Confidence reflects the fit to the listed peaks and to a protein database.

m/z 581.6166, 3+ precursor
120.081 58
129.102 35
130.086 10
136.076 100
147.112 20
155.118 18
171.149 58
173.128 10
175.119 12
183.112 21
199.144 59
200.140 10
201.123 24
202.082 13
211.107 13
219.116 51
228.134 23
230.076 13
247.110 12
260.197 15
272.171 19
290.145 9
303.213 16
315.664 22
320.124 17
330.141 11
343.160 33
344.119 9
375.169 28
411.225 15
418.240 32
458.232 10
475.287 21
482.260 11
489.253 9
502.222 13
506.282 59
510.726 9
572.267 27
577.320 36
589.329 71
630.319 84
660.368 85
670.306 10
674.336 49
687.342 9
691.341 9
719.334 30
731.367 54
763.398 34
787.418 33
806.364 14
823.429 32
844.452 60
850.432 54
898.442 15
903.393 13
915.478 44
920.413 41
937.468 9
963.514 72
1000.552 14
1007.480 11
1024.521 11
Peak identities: 120.08 = immonium F, 129.10 = y1-H2O, 130.09 = y1-NH3, 136.08 = immonium Y, 147.11 = y1, 230.08 = internal-N(deam)GG, 260.20 = y2, 330.14 = internal-NSQ, 475.29 = y4, 572.27 = b6, 589.33 = y5, 660.37 = y6, 691.34 = a7, 719.33 = b7, 806.36 = b8, 823.43 = y7, 920.41 = b9, 937.47 = y8, 1007.48 = y9-NH3
Peptide call: KVDN(deam)GGFSNYANSQLK
Reliability: 95%
Lower-ranked matches: none close
Calculated monoisotopic mass: 1741.8271 Da; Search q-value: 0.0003; Order not shown by the fragments: K1-G6, S13-Q14

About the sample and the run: The sample material stems from Maribacter sp. MAR_2009_72. Digest: trypsin. Spectra from Q Exactive HF, fragmentation method HCD.